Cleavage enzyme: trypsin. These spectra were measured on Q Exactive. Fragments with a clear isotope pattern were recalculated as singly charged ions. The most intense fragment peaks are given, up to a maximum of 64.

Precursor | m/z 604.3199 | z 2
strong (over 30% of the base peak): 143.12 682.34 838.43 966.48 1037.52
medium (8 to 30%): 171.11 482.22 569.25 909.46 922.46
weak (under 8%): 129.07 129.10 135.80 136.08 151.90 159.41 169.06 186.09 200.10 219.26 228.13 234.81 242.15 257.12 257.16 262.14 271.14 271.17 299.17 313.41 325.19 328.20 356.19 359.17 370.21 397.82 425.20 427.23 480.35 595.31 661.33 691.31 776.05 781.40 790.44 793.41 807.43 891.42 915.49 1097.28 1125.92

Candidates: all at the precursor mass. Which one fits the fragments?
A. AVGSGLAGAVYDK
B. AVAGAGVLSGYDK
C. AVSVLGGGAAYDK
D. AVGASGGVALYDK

B, namely AVAGAGVLSGYDK.

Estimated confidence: 99%
Peak labels: 262.14 (y2) | 425.20 (y3) | 482.22 (y4) | 569.25 (y5) | 682.34 (y6) | 781.40 (y7) | 838.43 (y8) | 909.46 (y9) | 966.48 (y10) | 1037.52 (y11) | 171.11 (b2) | 242.15 (b3) | 299.17 (b4) | 370.21 (b5) | 427.23 (b6) | 129.10 (y1-H2O) | 143.12 (a2) | 595.31 (precursor-H2O²⁺) | 129.07 (int. AG) | 186.09 (int. GAG) | 200.10 (int. AGA) | 228.13 (int. VAG) | 257.12 (int. AGAG) | 136.08 (Imm-Y)